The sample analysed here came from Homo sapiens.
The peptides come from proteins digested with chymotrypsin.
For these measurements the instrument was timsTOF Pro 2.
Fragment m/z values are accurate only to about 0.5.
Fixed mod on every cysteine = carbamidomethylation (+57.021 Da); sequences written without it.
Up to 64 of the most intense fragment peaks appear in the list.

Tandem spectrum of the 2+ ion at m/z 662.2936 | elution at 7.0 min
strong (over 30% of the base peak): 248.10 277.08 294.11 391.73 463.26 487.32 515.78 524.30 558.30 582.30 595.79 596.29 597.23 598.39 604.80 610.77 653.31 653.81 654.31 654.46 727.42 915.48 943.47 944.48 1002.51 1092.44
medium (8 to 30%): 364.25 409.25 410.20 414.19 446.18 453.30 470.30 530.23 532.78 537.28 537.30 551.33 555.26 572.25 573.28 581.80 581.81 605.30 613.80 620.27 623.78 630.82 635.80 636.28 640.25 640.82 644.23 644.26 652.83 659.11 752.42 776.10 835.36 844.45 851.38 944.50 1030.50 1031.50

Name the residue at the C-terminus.
D = aspartate.

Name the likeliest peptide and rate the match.
DVVRKESESCD (very strong)

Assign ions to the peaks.
- 294.11: y2
- 597.23: y5
- 555.26: y9++
- 604.80: y10++
- 470.30: b4
- 598.39: b5
- 727.42: b6
- 943.47: b8
- 1030.50: b9
- 515.78: b9++
- 453.30: b4-NH3
- 595.79: b10++ or y10-H2O++
- 653.31: p-H2O++
- 944.48: b8 isotope

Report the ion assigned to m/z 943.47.
m/z 943.47 = b8; the first 8 residues (DVVRKESE), charge 1+.

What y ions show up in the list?
y2, y5, y9 and y10.

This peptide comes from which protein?
Tubulin beta-2A chain (TUBB2A, Q13885), residues 118 to 128 (not unique: other genes encoding it, 1).

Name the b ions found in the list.
b4, b5, b6, b8 and b9.